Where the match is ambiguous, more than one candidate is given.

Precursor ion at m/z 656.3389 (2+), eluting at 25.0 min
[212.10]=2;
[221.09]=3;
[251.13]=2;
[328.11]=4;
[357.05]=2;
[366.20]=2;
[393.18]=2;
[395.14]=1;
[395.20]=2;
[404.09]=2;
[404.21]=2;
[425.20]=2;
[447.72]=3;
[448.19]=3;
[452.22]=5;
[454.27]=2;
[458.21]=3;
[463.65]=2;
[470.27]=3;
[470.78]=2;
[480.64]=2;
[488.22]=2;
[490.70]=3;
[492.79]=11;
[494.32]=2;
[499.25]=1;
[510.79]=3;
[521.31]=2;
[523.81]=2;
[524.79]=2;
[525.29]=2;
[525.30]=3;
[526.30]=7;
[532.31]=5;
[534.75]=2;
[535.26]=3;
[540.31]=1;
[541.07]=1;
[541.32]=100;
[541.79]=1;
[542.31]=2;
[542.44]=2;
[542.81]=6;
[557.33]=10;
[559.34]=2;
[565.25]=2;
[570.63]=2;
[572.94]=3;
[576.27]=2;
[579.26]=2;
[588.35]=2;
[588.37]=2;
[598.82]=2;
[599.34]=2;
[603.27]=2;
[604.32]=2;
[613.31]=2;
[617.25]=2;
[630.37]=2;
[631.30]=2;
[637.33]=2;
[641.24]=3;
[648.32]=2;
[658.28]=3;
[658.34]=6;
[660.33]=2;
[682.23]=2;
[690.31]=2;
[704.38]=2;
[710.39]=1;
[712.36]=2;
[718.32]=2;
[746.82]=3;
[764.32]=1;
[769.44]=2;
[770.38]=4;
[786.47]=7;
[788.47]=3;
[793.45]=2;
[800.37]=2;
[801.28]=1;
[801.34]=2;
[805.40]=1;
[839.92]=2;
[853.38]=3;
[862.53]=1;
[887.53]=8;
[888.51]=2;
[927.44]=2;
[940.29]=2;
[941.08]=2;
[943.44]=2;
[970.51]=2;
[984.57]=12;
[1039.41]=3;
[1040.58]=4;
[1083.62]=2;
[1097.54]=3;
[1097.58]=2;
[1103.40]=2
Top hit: DDPPTTKPLTAR
How sure: 0.80
Other candidates: none of these [0.20]
Fragment matches: y(5)+ 557.33, y(7)+ 786.47, y(8)+ 887.53, y(9)+ 984.57, y(9)++ 492.79, y(10)++ 541.32, y(11)++ 598.82, b(3)+ 328.11, y(5)-NH3+ 540.31, y(7)-NH3+ 769.44, y(10)-H2O++ 532.31

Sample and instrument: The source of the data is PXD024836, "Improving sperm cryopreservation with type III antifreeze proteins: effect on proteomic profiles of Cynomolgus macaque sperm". Conditions of this sample: organism: Macaca fascicularis; material: sperm. Digestion protease: trypsin. The instrument was timsTOF Pro.